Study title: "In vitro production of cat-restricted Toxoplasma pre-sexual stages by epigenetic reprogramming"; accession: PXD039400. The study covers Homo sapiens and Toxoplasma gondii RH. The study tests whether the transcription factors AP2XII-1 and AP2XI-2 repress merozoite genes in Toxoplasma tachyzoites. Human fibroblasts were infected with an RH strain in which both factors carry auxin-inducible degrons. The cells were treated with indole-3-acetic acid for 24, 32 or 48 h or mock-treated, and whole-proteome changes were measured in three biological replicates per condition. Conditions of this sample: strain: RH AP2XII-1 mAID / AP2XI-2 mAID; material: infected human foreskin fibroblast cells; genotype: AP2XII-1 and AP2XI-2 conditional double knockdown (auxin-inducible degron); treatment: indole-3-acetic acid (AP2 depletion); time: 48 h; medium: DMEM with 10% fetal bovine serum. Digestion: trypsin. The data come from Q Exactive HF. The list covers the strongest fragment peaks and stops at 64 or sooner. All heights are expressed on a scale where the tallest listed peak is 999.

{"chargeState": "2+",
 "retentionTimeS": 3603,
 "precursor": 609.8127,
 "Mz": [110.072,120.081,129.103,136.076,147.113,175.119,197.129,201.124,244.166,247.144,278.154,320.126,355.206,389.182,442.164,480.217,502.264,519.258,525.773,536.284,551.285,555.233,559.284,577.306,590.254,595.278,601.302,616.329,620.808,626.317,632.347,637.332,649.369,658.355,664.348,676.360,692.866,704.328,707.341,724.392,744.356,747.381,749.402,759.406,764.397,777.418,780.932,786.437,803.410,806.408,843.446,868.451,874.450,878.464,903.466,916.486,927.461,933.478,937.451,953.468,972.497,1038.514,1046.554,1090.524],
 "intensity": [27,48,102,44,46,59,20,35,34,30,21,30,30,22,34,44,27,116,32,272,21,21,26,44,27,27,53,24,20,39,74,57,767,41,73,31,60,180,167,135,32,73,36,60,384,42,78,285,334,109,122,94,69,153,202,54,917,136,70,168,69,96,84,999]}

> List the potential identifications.
KYYDIPTYR
Confidence: 0.99

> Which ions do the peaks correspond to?
1090.52	y8
927.46	y7
649.37	y5
764.40	y6
536.28	y4
519.26	y4-NH3
632.35	y5-NH3
175.12	y1
601.30	prec-NH3++
136.08	immonium Y
442.16	YYD internal

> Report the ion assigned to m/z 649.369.
The ion y5 accounts for m/z 649.369: the last 5 residues (IPTYR), charge 1+.